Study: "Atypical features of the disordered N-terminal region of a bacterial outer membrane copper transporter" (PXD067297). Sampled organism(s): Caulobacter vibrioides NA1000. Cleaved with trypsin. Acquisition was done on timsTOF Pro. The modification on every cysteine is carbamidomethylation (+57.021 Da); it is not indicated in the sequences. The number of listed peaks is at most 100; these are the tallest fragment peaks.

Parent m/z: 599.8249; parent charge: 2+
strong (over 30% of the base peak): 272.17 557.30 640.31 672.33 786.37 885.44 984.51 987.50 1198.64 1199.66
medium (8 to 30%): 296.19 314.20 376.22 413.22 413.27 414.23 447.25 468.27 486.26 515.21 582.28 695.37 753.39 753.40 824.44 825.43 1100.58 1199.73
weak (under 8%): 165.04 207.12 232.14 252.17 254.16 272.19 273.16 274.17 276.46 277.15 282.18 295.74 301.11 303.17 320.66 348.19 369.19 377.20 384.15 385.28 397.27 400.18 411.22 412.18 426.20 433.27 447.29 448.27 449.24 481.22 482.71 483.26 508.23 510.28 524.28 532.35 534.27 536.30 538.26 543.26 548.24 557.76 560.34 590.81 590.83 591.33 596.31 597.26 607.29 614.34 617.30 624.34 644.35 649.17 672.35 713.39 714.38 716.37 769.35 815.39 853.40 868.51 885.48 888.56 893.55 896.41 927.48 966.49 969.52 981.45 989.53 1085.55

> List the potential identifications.
LTVVNDAVDPR
Probability correct: 99%

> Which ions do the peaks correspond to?
254.16 [y2-18] | 272.17 [y2] | 296.19 [b3-18] | 301.11 [NDA internal] | 314.20 [b3] | 369.19 [y3-18] | 385.28 [a4] | 400.18 [VNDA internal] | 413.27 [b4] | 414.23 [TVVN internal] | 486.26 [y4] | 510.28 [b5-17] | 534.27 [y10-18^2] | 557.30 [y5] | 590.83 [p-18^2] | 591.33 [p-18^2 M+1] | 624.34 [b6-18] | 672.33 [y6] | 695.37 [b7-18] | 713.39 [b7] | 769.35 [y7-17] | 786.37 [y7] | 885.44 [y8] | 927.48 [b9] | 966.49 [y9-18] | 984.51 [y9] | 1085.55 [y10] | 1198.64 [p] | 1199.66 [p M+1]

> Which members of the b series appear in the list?
b3, b4, b7 and b9.

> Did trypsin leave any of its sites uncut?
It has none.

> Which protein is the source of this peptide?
Phosphoglucomutase (CCNA_00083, A0A0H3C2P3), residues 252 to 262.

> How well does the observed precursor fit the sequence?
The m/z calculates to 599.8250, so the error is -0.1 ppm.